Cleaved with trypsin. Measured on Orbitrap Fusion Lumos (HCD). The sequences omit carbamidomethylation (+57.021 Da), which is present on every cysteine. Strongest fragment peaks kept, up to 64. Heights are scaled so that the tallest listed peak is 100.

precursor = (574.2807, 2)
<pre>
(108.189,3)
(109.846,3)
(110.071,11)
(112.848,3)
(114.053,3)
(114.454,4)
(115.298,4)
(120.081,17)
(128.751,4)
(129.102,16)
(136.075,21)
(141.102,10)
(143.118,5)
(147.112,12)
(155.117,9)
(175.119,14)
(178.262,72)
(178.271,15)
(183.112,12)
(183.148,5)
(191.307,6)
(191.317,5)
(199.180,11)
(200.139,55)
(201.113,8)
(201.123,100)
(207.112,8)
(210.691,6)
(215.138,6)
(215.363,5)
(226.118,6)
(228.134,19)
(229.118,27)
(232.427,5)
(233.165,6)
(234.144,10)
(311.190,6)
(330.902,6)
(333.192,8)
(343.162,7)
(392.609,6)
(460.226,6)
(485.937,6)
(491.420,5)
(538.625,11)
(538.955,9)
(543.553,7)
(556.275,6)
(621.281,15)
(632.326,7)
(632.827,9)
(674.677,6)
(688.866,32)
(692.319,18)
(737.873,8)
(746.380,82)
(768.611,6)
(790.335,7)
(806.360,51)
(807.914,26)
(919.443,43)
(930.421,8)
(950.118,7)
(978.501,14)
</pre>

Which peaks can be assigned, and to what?
* 147.11 = y1 +K
* 333.19 = y2 +W
* 621.28 = y4 +CQ
* 692.32 = y5 +A
* 806.36 = y6 +N
* 919.44 = y7 +L
* 460.23 = y7²⁺
* 229.12 = b2 +DI
* 129.10 = y1-H2O
* 201.12 = a2

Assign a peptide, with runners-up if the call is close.
DILNACQWK
Match probability: 99%
Could also be: nothing close

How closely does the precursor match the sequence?
Calculation gives m/z 574.2819, hence an error of -2.0 ppm.